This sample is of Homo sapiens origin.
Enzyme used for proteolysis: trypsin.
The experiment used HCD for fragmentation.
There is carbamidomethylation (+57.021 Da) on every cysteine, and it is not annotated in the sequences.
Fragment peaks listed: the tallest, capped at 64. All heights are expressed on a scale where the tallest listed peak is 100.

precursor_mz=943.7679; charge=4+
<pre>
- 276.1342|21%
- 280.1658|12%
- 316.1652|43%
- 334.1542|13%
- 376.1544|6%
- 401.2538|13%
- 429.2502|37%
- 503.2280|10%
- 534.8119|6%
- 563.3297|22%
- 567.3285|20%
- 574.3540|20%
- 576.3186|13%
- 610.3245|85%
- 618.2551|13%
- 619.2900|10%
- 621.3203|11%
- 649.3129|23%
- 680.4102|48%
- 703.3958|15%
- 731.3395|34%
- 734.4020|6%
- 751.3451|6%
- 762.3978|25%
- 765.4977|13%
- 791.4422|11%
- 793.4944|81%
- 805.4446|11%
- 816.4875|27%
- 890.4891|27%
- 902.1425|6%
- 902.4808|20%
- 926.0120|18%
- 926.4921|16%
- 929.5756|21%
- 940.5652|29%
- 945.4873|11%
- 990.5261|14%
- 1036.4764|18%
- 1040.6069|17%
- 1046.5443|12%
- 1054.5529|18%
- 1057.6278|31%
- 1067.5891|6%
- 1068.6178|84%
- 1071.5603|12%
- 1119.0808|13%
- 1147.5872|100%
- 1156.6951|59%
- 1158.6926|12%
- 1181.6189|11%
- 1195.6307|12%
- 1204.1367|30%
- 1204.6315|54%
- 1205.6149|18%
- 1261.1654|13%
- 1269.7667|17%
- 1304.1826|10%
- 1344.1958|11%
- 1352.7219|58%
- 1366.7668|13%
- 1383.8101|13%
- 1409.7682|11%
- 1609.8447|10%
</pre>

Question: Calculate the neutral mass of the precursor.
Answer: From (m/z − 1.00728) × 4 we get 3771.042 Da.

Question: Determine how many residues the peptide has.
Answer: 33 residues in total.

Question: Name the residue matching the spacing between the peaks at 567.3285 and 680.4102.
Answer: Between the peaks lies a gap of 113.0817, matching leucine or isoleucine (L/I), for which the residue mass is 113.0841.

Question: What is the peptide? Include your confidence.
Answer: {"IRAPEIIFQPSLIGEEQAGIAETLQYILDRYPK": 0.99}

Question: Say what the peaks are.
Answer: 563.33 is y4, 791.44 is y6, 1067.59 is y8, 1195.63 is y9, 1409.77 is y11, 1609.84 is y13, 805.44 is y13(2+), 890.49 is y15(2+), 926.01 is y16(2+), 1054.55 is y18(2+), 1119.08 is y19(2+), 1147.59 is y20(2+), 1204.14 is y21(2+), 1304.18 is y23(2+), 1352.72 is y24(2+), 902.14 is y24(3+), 567.33 is b5, 680.41 is b6, 793.49 is b7, 940.57 is b8, 1068.62 is b9, 534.81 is b9(2+), 1344.20 is y24-NH3(2+), 765.50 is a7, 276.13 is int FQ, 1204.63 is y21(2+) iso1

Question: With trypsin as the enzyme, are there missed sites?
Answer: 2 (after R2 and R30).

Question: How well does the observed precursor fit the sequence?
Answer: +4.7 ppm, based on a calculated m/z of 943.7635.

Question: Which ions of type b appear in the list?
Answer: b5, b6, b7, b8 and b9.

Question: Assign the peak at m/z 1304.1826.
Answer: At m/z 1304.1826: y23(2+), corresponding to the last 23 residues (SLIGEEQAGIAETLQYILDRYPK), charge 2+.